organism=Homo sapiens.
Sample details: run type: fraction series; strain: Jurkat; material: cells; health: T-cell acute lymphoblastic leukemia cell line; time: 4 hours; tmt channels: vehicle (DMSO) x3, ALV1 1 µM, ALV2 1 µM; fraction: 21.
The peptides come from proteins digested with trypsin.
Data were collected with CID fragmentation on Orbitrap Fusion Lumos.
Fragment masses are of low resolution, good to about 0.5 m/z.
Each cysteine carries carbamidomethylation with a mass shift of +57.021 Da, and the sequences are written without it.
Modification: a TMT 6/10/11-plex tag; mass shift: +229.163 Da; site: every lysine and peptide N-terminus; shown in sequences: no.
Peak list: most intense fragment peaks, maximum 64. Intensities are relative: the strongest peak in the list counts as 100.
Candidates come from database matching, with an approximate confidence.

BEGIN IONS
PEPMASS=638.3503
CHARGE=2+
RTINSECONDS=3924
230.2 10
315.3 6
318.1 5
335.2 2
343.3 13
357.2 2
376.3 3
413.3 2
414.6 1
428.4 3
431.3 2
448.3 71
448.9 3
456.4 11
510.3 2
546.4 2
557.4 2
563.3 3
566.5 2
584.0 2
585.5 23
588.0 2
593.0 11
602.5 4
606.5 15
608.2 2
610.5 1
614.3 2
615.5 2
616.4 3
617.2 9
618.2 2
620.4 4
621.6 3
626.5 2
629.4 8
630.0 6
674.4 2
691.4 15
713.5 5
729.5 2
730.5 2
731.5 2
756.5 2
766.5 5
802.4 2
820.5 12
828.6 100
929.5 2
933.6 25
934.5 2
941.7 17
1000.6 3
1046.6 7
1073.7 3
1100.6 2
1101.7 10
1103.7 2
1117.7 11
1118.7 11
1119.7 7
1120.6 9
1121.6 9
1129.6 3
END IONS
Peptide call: LIEQDLCR [0.85] or LLEQDLCR [0.10]
The sequence fits with Ile and with Leu.
Modified residues: only the fixed ones
Error: +0.4 ppm
Intensity explained: 64%
Cleavages seen: 7 of 7
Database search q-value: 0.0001
Observed mass: 1274.686 Da
Assigned peaks (best match):
  315.3 a1
  318.1 y2-17
  335.2 y2
  343.3 b1
  428.4 a2
  448.3 y3
  456.4 b2
  563.3 y4
  585.5 b3
  629.4 prec-18^2
  691.4 y5
  713.5 b4
  820.5 y6
  828.6 b5
  933.6 y7
  934.5 y7 13C
  941.7 b6
  1073.7 a7
  1101.7 b7